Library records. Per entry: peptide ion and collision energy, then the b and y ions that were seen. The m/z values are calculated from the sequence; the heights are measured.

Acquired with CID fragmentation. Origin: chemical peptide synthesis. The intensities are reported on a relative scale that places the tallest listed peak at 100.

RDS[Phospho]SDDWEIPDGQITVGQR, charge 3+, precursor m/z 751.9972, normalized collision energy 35
pk 360.199 8 y3 / pk 459.267 8 y4 / pk 471.653 1 b7(2+) / pk 487.257 4 y9(2+) / pk 535.783 100 y10(2+) / pk 560.315 16 y5 / pk 592.716 25 b9(2+) / pk 641.193 3 b5 / pk 656.846 2 y12(2+) / pk 673.399 7 y6
pk 698.756 2 b11(2+) / pk 727.267 2 b12(2+) / pk 791.296 6 b13(2+) / pk 847.838 12 b14(2+) / pk 858.479 4 y8 / pk 898.362 2 b15(2+) / pk 942.299 6 b7 / pk 947.896 11 b16(2+) / pk 973.506 2 y9 / pk 976.407 1 b17(2+)
pk 1040.436 3 b18(2+) / pk 1070.559 32 y10 / pk 1071.342 40 b8 / pk 1183.643 1 y11 / pk 1184.426 34 b9

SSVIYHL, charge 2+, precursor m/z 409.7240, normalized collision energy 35
pk 132.102 12 y1 / pk 175.071 31 b2 / pk 269.161 5 y2 / pk 273.158 1 y4(2+) / pk 274.140 18 b3 / pk 322.692 35 y5(2+) / pk 344.177 16 b6(2+) / pk 366.208 20 y6(2+) / pk 387.224 25 b4 / pk 432.224 46 y3
pk 545.308 100 y4 / pk 550.287 5 b5 / pk 644.377 89 y5 / pk 687.346 14 b6 / pk 731.409 2 y6

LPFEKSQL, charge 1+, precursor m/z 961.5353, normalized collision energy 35
pk 358.213 6 b3 / pk 475.287 20 y4 / pk 487.255 26 b4 / pk 604.330 22 y5 / pk 615.350 73 b5 / pk 702.382 34 b6 / pk 751.398 19 y6 / pk 830.441 100 b7 / pk 848.451 25 y7

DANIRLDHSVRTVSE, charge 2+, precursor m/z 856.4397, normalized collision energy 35
pk 570.299 2 b5 / pk 591.310 2 y5 / pk 639.339 4 b11(2+) / pk 683.383 12 b6 / pk 690.378 2 y6 / pk 706.386 2 y12(2+) / pk 739.397 2 b13(2+) / pk 763.408 2 y13(2+) / pk 777.410 4 y7 / pk 782.913 5 b14(2+)
pk 798.410 100 b7 / pk 914.469 71 y8 / pk 935.469 2 b8 / pk 1029.496 3 y9 / pk 1121.570 2 b10 / pk 1142.580 3 y10

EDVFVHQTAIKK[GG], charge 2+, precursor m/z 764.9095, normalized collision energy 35
pk 245.077 4 b2 / pk 261.156 44 y1 / pk 344.145 15 b3 / pk 389.251 61 y2 / pk 428.203 1 b7(2+) / pk 470.272 23 y7(2+) / pk 491.214 15 b4 / pk 502.335 23 y3 / pk 519.806 9 y8(2+) / pk 573.372 23 y4
pk 590.282 15 b5 / pk 593.341 34 y9(2+) / pk 634.835 7 b11(2+) / pk 642.875 78 y10(2+) / pk 674.420 39 y5 / pk 700.388 12 y11(2+) / pk 727.341 32 b6 / pk 802.478 25 y6 / pk 855.400 22 b7 / pk 939.537 100 y7
pk 956.447 9 b8 / pk 1027.484 20 b9 / pk 1038.605 25 y8 / pk 1140.568 55 b10 / pk 1185.674 7 y9 / pk 1268.663 29 b11

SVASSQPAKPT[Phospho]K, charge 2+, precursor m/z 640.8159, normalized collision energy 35
pk 187.108 4 b2 / pk 258.145 11 b3 / pk 328.127 8 y2 / pk 345.177 7 b4 / pk 361.186 2 y6(2+) / pk 425.180 41 y3 / pk 432.209 5 b5 / pk 468.731 2 y8(2+) / pk 477.256 2 b10(2+) / pk 512.247 16 y9(2+)
pk 547.766 50 y10(2+) / pk 553.275 13 y4 / pk 560.267 24 b6 / pk 597.300 4 y11(2+) / pk 624.312 16 y5 / pk 657.320 1 b7 / pk 721.364 100 y6 / pk 728.357 4 b8 / pk 849.423 3 y7 / pk 856.452 33 b9
pk 936.455 10 y8 / pk 953.505 3 b10 / pk 1023.487 7 y9 / pk 1094.524 9 y10 / pk 1134.519 2 b11

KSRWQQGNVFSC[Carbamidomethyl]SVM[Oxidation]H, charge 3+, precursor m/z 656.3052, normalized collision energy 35
pk 303.112 10 y2 / pk 343.690 3 b5(2+) / pk 372.235 3 b3 / pk 402.181 7 y3 / pk 407.720 7 b6(2+) / pk 436.230 7 b7(2+) / pk 442.175 10 y7(2+) / pk 489.213 13 y4 / pk 491.710 3 y8(2+) / pk 493.252 40 b8(2+)
pk 542.786 60 b9(2+) / pk 558.315 13 b4 / pk 577.242 7 y10(2+) / pk 616.320 53 b10(2+) / pk 641.271 23 y11(2+) / pk 649.243 10 y5 / pk 686.373 10 b5 / pk 736.275 83 y6 / pk 739.852 13 b12(2+) / pk 783.368 13 b13(2+)
pk 798.340 7 y13(2+) / pk 814.432 13 b6 / pk 832.902 50 b14(2+) / pk 871.453 7 b7 / pk 876.391 10 y14(2+) / pk 883.344 97 y7 / pk 906.419 100 b15(2+) / pk 919.907 43 y15(2+) / pk 982.412 20 y8 / pk 985.496 7 b8
pk 1084.565 10 b9 / pk 1096.455 3 y9 / pk 1153.476 7 y10

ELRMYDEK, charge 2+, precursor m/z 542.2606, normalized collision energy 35
pk 276.155 32 y2 / pk 277.626 3 y4(2+) / pk 391.182 2 y3 / pk 477.739 16 y7(2+) / pk 685.286 1 y5 / pk 693.339 2 b5 / pk 808.366 100 b6 / pk 841.387 2 y6 / pk 937.408 10 b7